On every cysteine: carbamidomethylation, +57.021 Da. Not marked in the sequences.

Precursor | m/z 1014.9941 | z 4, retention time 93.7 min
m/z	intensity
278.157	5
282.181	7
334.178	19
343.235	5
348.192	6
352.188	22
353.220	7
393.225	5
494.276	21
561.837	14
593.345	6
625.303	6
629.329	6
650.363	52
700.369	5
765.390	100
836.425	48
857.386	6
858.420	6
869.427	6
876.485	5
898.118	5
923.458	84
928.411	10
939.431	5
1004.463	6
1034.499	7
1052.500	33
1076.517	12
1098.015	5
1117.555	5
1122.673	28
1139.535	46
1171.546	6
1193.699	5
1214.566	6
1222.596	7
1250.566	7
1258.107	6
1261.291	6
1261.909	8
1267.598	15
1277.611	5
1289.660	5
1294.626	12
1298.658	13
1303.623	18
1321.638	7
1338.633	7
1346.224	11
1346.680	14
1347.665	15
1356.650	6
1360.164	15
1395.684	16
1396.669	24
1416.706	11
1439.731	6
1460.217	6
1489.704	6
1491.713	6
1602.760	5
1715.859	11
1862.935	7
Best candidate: YLGETFDIHGGALDLIFPHHENEIAQSESAN[Deamidated]GVTFAR, firm
Molecular formula: C181H266N48O59
Theoretical neutral mass: 4055.9290 Da
Precursor mass error: +4.5 ppm
Bonds covered: 20 of 36
Protein's organism: Myxococcus xanthus
Assignments:
393.225	y3
494.276	y4
593.345	y5
650.363	y6
765.390	y7
836.425	y8
923.458	y9
1052.500	y10
1139.535	y11
1267.598	y12
1338.633	y13
1098.015	y20²⁺
1171.546	y21²⁺
334.178	b3
939.431	b8
1076.517	b9
1489.704	b14
1602.760	b15
1715.859	b16
858.420	b16²⁺
1862.935	b17
1117.555	b20²⁺
1303.623	b23²⁺
869.427	b23³⁺
1360.164	b24²⁺
1395.684	b25²⁺
1034.499	y10-H2O
1250.566	y12-NH3
625.303	y12-H2O²⁺
1356.650	b13-H2O
1294.626	b23-H2O²⁺
348.192	int. VTF

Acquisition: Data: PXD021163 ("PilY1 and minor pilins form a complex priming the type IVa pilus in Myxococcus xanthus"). Source organism: Myxococcus xanthus DK 1622. Sample details: strain: DK1622 derivative. Cleaved with trypsin. Instrument: Q Exactive.